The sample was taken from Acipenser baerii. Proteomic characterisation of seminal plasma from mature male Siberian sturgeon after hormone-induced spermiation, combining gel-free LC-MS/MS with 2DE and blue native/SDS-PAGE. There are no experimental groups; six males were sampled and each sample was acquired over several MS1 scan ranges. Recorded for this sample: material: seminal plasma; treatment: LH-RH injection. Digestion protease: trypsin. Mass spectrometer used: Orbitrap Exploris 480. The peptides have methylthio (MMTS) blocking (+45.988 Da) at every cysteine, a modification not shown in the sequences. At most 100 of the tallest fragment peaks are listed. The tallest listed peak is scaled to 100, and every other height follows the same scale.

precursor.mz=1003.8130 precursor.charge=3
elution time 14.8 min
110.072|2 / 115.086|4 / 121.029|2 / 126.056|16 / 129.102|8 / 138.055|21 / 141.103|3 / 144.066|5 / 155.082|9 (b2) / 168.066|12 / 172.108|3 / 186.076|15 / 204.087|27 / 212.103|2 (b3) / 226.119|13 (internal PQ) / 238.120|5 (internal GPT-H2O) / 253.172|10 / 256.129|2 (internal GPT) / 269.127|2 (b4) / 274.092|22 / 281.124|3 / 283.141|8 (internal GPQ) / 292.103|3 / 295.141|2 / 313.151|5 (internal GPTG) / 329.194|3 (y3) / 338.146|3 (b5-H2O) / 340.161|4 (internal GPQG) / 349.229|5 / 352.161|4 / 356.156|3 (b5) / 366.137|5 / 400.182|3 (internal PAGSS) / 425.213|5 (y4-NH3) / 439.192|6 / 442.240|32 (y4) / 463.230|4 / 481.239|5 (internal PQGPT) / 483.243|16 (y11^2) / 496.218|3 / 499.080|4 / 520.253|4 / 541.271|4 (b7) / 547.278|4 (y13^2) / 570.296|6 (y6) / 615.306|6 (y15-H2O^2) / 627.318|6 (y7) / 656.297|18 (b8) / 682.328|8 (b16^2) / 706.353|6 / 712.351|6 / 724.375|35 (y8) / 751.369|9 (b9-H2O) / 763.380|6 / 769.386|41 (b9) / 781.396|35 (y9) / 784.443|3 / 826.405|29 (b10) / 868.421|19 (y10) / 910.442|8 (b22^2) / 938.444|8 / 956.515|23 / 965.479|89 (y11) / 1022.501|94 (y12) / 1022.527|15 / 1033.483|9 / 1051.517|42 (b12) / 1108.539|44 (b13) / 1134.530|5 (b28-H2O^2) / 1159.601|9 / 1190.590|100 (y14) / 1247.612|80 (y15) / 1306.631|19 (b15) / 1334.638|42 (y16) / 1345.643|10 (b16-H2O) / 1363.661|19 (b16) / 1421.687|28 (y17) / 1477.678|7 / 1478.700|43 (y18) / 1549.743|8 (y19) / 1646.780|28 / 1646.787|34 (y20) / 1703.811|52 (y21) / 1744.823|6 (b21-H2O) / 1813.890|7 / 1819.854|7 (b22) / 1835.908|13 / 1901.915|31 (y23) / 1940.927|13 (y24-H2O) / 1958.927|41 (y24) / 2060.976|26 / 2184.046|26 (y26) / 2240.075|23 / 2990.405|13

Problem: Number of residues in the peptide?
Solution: It has 36 residues.

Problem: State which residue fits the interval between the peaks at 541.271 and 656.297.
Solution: Gap of 115.026 observed, consistent with residue mass 115.027 for aspartate (D).

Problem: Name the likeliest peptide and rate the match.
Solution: GPGGSKGDIGPQGPTGPAGSSGPAGPSGPGGAP(ox)GPR
Confidence: 0.85
Other possibilities: none

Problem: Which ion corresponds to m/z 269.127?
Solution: m/z 269.127, ion b4, the first 4 residues (GPGG), charge 1+.

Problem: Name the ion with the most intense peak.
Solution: The peak at m/z 1190.590 is assigned to y14, which represents the last 14 residues (PAGPSGPGGAPGPR), charge 1+.